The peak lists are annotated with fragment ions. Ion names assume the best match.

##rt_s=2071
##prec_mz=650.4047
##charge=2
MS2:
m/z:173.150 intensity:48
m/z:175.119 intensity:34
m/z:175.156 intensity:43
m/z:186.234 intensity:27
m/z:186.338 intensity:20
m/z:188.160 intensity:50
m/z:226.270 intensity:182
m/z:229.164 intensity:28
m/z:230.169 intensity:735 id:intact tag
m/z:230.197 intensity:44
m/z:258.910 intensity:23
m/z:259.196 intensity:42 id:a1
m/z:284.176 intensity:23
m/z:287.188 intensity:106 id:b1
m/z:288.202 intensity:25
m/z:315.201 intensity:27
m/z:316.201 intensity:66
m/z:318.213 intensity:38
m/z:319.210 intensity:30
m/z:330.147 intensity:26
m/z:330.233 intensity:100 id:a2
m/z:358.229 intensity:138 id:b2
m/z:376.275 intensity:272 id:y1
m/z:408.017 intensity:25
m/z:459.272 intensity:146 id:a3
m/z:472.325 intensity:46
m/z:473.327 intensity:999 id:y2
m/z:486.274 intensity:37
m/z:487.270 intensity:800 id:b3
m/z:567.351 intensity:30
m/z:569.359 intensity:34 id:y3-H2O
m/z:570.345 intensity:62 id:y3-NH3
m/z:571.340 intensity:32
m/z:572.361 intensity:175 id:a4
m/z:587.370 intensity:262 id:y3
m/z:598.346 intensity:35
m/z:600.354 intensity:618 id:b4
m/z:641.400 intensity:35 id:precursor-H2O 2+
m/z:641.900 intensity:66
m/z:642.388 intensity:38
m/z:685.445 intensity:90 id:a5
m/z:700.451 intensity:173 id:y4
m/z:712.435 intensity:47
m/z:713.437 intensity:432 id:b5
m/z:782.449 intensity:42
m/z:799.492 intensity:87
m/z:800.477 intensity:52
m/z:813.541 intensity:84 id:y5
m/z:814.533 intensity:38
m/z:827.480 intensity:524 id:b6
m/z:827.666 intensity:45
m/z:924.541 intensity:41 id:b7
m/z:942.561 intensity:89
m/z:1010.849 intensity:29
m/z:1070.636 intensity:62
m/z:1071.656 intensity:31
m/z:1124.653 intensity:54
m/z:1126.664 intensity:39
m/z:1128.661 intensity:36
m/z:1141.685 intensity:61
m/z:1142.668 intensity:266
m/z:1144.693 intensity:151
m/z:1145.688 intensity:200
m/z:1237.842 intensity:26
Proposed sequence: [+229.1629]-GAEIINPK[+229.1629]
Posterior probability: 99%
Runners-up: none close
PTMs: a TMT 6/10/11-plex tag on the N-terminus and a TMT 6/10/11-plex tag on K8
Intensity explained: 71%
Cleavages seen: 7 of 7
Protein's organism: Homo sapiens
Residues whose order the peaks leave open: none

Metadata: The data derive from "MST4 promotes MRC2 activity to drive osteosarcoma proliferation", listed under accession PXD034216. The sample originates from Homo sapiens. The sample: strain: SaOS-2; material: osteosarcoma cells; tmt mix: MST4 overexpression and empty vector control, three replicates each. Digestion: trypsin. These are HCD spectra acquired on Orbitrap Fusion.